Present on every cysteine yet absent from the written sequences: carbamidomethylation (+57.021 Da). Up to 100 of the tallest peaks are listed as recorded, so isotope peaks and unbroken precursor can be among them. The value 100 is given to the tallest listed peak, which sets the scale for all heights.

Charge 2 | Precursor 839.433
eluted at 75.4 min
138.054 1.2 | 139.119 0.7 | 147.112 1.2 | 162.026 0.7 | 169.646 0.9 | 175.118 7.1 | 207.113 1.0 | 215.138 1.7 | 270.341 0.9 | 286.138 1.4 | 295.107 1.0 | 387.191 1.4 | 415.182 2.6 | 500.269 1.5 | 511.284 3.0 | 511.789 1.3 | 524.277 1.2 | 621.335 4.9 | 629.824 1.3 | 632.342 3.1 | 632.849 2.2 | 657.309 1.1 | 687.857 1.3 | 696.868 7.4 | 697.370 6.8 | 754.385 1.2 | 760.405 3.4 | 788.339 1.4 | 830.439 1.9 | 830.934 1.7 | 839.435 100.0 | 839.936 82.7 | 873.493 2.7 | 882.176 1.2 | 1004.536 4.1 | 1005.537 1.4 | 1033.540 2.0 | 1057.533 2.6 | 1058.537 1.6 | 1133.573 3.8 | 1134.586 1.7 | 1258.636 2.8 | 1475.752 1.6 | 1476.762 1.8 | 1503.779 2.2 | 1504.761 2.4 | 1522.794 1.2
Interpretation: LGDELEMIRPSVYR
ID confidence: high, 99%
Formula: C73H120N20O23S | Matched intensity: 90% | Bond coverage: 8 of 13 | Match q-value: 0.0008 | Order not shown by the fragments: L1-G2, L5-E6, I8-R9, S11-Y13
Peak labels: [(175.118, "y1"), (524.277, "y4"), (621.335, "y5"), (511.284, "y8^2+"), (632.342, "y10^2+"), (696.868, "y11^2+"), (754.385, "y12^2+"), (286.138, "b3"), (415.182, "b4"), (657.309, "b6"), (788.339, "b7"), (1057.533, "b9"), (760.405, "y6-NH3"), (873.493, "y7-NH3"), (1004.536, "y8-NH3"), (1133.573, "y9-NH3"), (687.857, "y11-H2O^2+"), (830.439, "p-H2O^2+"), (839.435, "p^2+"), (511.789, "y8^2+ isotope"), (632.849, "y10^2+ isotope"), (697.370, "y11^2+ isotope"), (830.934, "p-H2O^2+ isotope"), (839.936, "p^2+ isotope"), (1005.537, "y8-NH3 isotope"), (1058.537, "b9 isotope"), (1134.586, "y9-NH3 isotope")]

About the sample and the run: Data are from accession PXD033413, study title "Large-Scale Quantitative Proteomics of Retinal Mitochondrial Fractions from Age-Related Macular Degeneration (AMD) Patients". Organism(s): Homo sapiens. The sample: material: retinal pigment epithelium, organelle-enriched fraction; clinical group: no AMD (Minnesota Grading System stage 1). Digestion enzyme: trypsin. Spectra were acquired on Orbitrap Fusion Lumos.